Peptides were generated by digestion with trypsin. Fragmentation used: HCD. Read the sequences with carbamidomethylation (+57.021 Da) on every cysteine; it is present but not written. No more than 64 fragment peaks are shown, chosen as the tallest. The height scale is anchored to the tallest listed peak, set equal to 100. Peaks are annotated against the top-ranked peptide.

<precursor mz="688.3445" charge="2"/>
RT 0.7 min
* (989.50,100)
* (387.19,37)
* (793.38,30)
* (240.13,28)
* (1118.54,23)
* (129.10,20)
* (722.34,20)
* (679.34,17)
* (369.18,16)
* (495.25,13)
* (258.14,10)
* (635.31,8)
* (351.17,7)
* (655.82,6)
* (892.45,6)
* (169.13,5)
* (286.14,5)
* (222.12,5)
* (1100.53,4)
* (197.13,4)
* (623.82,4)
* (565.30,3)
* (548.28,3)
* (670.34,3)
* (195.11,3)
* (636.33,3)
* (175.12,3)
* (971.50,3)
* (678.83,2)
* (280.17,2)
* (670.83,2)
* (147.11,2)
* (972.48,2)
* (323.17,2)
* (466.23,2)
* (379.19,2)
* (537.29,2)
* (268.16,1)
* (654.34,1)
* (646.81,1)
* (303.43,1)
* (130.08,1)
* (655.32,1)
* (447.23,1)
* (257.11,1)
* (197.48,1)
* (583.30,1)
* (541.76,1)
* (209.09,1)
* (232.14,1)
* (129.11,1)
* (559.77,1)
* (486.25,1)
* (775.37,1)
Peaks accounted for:
  175.12 y1+ +R
  232.14 y2+ +G
  447.23 y4+ +NT
  548.28 y5+ +T
  635.31 y6+ +S
  722.34 y7+ +S
  793.38 y8+ +A
  892.45 y9+ +V
  989.50 y10+ +P
  495.25 y10++
  1118.54 y11+ +E
  559.77 y11++
  623.82 y12++ +K
  258.14 b2+ +EK
  387.19 b3+ +E
  583.30 b5+ +PV
  654.34 b6+ +A
  775.37 y8-H2O+
  971.50 y10-H2O+
  972.48 y10-NH3+
  486.25 y10-H2O++
  1100.53 y11-H2O+
  240.13 b2-H2O+
  369.18 b3-H2O+
  466.23 b4-H2O+
  565.30 b5-H2O+
  679.34 precursor-H2O++
  169.13 PV-CO internal
  197.13 PV internal
  268.16 PVA internal
  129.11 Imm-R
Putative peptide: EKEPVASSTNTGR [99%]
Chemical formula: C55H94N18O23
Calculated mass: 1374.6739 Da
Error: +0.4 ppm
Matched intensity: 82%
Bonds covered: 11 of 12
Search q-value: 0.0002